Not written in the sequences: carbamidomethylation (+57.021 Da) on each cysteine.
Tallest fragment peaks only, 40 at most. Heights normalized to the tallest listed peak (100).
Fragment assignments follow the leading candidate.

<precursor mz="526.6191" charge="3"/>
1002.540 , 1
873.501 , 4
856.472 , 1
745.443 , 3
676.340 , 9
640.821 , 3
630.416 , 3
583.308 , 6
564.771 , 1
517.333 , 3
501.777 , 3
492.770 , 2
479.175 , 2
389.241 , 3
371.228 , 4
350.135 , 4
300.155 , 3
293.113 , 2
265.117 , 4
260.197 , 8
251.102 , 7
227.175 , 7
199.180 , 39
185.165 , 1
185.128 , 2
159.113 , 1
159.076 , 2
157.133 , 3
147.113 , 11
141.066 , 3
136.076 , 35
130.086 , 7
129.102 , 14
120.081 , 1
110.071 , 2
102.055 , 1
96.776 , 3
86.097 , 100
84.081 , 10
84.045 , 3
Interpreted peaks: y1 +K (147.113), y2 +I (260.197), y3 +E (389.241), y4 +K (517.333), y5 +L (630.416), y6 +D (745.443), y7 +Q (873.501), y8 +E (1002.540), y8++ (501.777), y9++ +Y (583.308), y10++ +D (640.821), y11++ +A (676.340), b2 +II (227.175), y1-H2O (129.102), y1-NH3 (130.086), y3-H2O (371.228), y7-NH3 (856.472), y8-H2O++ (492.770), a2 (199.180), int IA-CO (157.133), int IA (185.128), int YE-CO (265.117), int YE (293.113), int IAD (300.155), int ADY (350.135), int ADYE (479.175), immonium E-H2O (84.045), immonium K-NH3 (84.081), immonium L/I (86.097), immonium E (102.055), immonium Y (136.076)
Call: IIADYEQDLKEIK (confidence 0.99)
Modifications: none
Formula: C71H116N16O24
Calculated mass: 1576.8348 Da
Precursor error: +0.4 ppm
Share of listed intensity explained: 93%
Bond coverage: 11 of 12
Source protein: Iron-uptake system-binding protein (feuA, P40409)
Residues: 169-181
Taxon: Bacillus subtilis
Order not fixed by the main ion series: none

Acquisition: Organisms in this study: Escherichia coli and Bacillus subtilis subsp. subtilis 6051-HGW. Sample details: strain: ATCC 6051; material: cells; medium: Bacillus minimal medium with glucose; treatment: glucose-2-13C labeling; dose: 0% 13C2 glucose (natural abundance). The peptides come from proteins digested with trypsin. The instrument was Q Exactive Plus, and the fragmentation method was HCD.